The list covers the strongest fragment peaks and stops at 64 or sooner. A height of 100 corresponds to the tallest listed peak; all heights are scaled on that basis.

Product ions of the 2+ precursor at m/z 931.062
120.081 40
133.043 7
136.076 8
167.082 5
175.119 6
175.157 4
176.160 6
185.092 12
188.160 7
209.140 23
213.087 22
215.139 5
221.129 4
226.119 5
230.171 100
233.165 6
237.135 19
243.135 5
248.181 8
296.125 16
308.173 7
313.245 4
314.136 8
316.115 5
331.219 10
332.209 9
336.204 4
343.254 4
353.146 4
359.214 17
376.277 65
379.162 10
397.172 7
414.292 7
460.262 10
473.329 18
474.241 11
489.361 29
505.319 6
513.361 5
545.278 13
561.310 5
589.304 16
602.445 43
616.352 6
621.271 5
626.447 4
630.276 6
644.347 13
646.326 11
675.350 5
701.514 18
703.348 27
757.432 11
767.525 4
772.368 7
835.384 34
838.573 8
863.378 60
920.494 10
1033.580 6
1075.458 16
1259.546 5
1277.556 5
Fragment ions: 376.277 -> y1, 473.329 -> y2, 359.214 -> b1, 474.241 -> b2, 545.278 -> b3, 644.347 -> b4, 757.432 -> b5, 920.494 -> b6, 1033.580 -> b7, 331.219 -> a1, 616.352 -> a4, 136.076 -> imm Y, 230.171 -> tag ion
Possible sequences:
1. [+229.1629]-EDAVLYLLEIPK[+229.1629] (0.99)
PTMs: a TMT 6/10/11-plex tag on the N-terminus and a TMT 6/10/11-plex tag on K12; Theoretical neutral mass: 1860.1014 Da; Cleavages seen: 9 of 11; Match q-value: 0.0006; From protein: Tight junction protein 2 (Tjp2, Q9Z0U1); Organism: Mus musculus; Observed mass: 1860.109 Da

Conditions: The biological source of the sample is Mus musculus. Conditions of this sample: material: spinal cord, Triton X-100 insoluble fraction; extract: 0.5% Triton X-100 insoluble fraction. Proteolytic enzyme: trypsin. The instrument used was Orbitrap Fusion Lumos.